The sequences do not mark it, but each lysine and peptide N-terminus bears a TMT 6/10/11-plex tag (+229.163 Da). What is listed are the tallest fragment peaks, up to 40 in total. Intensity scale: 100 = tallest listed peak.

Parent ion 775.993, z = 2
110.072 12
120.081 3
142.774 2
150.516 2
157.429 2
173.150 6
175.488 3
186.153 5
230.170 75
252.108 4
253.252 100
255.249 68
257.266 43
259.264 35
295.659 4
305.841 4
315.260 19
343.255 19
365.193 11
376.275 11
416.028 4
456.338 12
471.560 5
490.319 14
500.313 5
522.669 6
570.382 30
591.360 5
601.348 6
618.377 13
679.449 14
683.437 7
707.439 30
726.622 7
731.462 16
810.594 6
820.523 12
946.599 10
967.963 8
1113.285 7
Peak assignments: 376.275 y1 +K; 490.319 y2 +N; 618.377 y3 +Q; 731.462 y4 +I; 343.255 b1 +I; 456.338 b2 +L; 570.382 b3 +N; 707.439 b4 +H; 820.523 b5 +L; 601.348 y3-17; 315.260 a1; 679.449 a4; 365.193 LNH internal; 110.072 imm H; 230.170 tag ion
Proposed sequence: ILNHLIQNK, 0.99
Theoretical neutral mass: 1549.9710 Da; Bonds covered: 8 of 8

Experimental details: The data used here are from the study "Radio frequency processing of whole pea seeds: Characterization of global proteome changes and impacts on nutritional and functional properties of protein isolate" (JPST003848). The material is from Lathyrus oleraceus subsp. oleraceus. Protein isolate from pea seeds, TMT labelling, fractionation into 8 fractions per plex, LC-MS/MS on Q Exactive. Experimental condition: material: seed protein isolate. Digest: trypsin. The peptides were measured on Q Exactive.